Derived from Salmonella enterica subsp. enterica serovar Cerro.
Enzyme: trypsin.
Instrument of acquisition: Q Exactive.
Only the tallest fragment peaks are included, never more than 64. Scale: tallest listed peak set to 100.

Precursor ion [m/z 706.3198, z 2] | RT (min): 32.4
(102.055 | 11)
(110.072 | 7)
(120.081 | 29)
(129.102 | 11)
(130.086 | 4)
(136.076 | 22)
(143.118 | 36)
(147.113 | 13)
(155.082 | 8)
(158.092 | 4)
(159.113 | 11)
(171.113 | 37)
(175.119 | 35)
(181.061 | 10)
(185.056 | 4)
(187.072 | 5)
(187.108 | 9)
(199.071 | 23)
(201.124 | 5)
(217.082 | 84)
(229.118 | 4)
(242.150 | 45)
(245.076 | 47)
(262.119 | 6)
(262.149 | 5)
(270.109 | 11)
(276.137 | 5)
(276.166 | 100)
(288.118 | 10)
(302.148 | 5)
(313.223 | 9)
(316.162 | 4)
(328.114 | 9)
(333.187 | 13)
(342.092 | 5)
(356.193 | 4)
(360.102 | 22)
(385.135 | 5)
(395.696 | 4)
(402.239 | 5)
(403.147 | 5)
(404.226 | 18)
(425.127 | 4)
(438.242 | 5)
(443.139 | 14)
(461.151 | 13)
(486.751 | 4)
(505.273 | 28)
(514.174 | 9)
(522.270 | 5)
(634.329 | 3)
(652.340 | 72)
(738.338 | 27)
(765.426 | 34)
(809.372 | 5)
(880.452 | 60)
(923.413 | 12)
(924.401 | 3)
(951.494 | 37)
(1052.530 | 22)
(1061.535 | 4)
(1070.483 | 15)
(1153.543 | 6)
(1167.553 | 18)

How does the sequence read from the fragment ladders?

Precursor at m/z 706.3198 and 2+, hence neutral mass 1410.625 Da.

y series, reading in from the C-terminus, initial value water plus a proton (19.018):
y1 175.119: +156.101 = R
y2 262.149: +87.030 = S
y3 333.187: +71.038 = A
y4 404.226: +71.039 = A
y5 505.273: +101.047 = T
y6 652.340: +147.067 = F
y7 765.426: +113.086 = L/I
y8 880.452: +115.026 = D
y9 951.494: +71.042 = A
y10 1052.530: +101.036 = T
y11 1167.553: +115.023 = D
MH+ - last y ion: 244.08 = possibly D + E, or M(+15.99) + P

b series, N-terminal residue first, counted from a proton (1.007):
b2 245.076: +244.069 = possibly D + E, or M(+15.99) + P
b3 360.102: +115.026 = D
b4 461.151: +101.049 = T

That gives <244.069>DTADLFTAASR; these steps do not settle the rest. I and L are not distinguished.

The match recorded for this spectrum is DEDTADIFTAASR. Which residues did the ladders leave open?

244.069 Da is DE, whose residues add up to 244.070.
Peptide mass: 1410.626 Da (calculated).

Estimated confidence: 99%
Ions assigned:
y1	175.119
y2	262.149
y3	333.187
y4	404.226
y5	505.273
y6	652.340
y7	765.426
y8	880.452
y9	951.494
y10	1052.530
y11	1167.553
b2	245.076
b3	360.102
b4	461.151
y1-NH3	158.092
y3-NH3	316.162
y6-H2O	634.329
b3-H2O	342.092
b4-H2O	443.139
b5-H2O	514.174
a2	217.082
internal AD	187.072
internal DI-CO	201.124
internal DI	229.118
internal DTA-H2O	270.109
internal DTA	288.118
internal DTAD	403.147
E immonium	102.055
F immonium	120.081